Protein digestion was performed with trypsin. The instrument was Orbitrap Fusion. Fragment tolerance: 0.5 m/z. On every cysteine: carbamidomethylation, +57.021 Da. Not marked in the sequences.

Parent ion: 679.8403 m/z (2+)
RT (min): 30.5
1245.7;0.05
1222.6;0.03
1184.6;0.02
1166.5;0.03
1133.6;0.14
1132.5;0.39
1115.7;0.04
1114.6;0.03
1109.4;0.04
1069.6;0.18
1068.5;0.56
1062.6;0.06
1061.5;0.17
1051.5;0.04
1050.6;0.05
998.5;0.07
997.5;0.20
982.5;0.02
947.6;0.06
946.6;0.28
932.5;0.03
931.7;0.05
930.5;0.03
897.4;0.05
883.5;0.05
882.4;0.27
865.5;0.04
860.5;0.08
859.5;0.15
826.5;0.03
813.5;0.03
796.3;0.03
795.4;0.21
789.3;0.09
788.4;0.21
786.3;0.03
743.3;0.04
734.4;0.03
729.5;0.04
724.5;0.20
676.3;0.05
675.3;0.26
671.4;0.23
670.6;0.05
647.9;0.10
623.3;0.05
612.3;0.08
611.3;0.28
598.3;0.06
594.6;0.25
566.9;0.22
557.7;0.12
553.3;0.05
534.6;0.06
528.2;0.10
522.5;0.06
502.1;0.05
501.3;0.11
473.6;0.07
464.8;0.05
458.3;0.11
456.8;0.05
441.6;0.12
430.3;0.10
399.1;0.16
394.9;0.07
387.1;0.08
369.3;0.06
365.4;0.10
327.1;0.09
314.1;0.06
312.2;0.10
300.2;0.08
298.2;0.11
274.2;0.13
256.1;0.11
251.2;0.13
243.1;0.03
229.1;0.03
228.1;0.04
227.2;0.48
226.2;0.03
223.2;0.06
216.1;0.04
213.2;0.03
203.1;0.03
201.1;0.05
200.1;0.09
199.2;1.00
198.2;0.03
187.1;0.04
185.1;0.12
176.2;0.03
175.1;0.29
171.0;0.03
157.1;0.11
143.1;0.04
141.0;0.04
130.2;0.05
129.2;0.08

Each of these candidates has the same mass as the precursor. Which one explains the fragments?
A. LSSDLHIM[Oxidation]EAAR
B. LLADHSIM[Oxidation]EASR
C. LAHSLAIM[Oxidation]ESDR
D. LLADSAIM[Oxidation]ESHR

D
Matches among the b and y ions: 8 for A, 12 for B, 8 for C and 19 for D.

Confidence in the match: confident, 99%
Explained peaks:
ion	m/z
y1	175.1
y2	312.2
y3	399.1
y4	528.2
y5	675.3
y6	788.4
y7	859.5
y7 2+	430.3
y8	946.6
y9	1061.5
y10	1132.5
y10 2+	566.9
y11	1245.7
b2	227.2
b3	298.2
b11	1184.6
y1-H2O	157.1
y10-H2O	1114.6
b6-H2O	553.3
b8-H2O	813.5
b11-H2O	1166.5
a2	199.2
y5 isotope	676.3
y6 isotope	789.3
y7 isotope	860.5
y8 isotope	947.6
y9 isotope	1062.6
y10 isotope	1133.6